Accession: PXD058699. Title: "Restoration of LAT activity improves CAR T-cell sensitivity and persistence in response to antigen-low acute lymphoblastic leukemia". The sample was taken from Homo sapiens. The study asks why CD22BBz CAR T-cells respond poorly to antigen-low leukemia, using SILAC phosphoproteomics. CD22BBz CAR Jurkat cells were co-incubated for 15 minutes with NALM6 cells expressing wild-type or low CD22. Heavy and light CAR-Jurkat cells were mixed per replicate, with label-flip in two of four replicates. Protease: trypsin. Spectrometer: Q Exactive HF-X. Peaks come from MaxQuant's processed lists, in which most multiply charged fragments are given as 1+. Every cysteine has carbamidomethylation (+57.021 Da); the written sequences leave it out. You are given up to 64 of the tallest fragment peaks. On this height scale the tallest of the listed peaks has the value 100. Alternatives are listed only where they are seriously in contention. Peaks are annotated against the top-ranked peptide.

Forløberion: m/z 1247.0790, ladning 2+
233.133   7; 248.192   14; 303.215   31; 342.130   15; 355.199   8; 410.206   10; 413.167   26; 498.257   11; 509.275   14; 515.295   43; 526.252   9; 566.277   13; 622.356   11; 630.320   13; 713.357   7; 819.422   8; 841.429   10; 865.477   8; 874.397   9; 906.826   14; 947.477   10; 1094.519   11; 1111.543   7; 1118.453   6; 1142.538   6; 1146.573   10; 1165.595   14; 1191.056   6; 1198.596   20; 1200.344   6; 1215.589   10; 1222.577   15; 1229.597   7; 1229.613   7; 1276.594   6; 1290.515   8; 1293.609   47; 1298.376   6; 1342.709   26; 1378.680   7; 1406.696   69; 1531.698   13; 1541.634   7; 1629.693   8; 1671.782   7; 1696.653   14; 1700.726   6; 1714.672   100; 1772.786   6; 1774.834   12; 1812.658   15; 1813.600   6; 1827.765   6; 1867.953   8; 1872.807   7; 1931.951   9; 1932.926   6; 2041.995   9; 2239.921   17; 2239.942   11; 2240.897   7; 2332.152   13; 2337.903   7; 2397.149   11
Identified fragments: 248.192 y2 | 622.356 b7 | 355.199 b4 | 865.477 b10 | 1541.634 y14 | 713.357 y7
Candidate: IPGSPAVTAASSNTDM(ox)TYGGLAS(ph)PK(+4) (prob. 80%)
Precursor neutral mass: 2492.143 Da